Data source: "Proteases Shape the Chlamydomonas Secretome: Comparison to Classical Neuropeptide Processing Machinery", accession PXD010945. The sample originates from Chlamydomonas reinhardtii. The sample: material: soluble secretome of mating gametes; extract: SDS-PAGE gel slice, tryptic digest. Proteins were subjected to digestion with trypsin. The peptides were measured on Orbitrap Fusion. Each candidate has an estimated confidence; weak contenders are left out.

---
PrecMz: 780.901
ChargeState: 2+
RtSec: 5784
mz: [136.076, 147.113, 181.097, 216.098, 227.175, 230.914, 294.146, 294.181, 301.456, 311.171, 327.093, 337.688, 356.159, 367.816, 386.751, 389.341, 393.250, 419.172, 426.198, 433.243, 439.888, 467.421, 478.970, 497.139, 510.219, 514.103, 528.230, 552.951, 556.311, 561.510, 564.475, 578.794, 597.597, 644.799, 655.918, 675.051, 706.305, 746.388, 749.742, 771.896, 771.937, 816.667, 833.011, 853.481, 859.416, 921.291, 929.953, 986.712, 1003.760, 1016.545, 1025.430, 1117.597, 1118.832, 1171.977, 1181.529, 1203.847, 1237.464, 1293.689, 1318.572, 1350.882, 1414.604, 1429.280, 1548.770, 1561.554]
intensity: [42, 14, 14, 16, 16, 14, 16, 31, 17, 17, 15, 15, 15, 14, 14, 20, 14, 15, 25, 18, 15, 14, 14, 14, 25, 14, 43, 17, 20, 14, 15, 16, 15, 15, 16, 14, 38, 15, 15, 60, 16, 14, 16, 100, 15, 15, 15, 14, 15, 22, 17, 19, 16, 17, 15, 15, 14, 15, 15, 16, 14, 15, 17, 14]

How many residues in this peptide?
13 residues in total.

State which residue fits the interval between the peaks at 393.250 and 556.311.
A difference of 163.061 is observed; it matches tyrosine (Y), residue mass 163.063.

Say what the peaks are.
147.11 -> y_1 +K, 294.18 -> y_2 +F, 393.25 -> y_3 +V, 556.31 -> y_4 +Y, 853.48 -> y_7 +PTV, 1016.55 -> y_8 +Y, 1117.60 -> y_9 +T, 216.10 -> b_2 +QS, 311.17 -> b_3-H2O, 426.20 -> b_4-H2O, 528.23 -> b_5-NH3, 771.90 -> precursor-H2O++, 136.08 -> Imm-Y

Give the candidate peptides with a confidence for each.
  QSLDTYPTVYVFK [99%]

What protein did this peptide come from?
Ribosome assembly factor mrt4 (CHLRE_06g261700v5, A0A2K3DMS1), residues 32 to 44.

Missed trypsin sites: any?
No missed cleavages.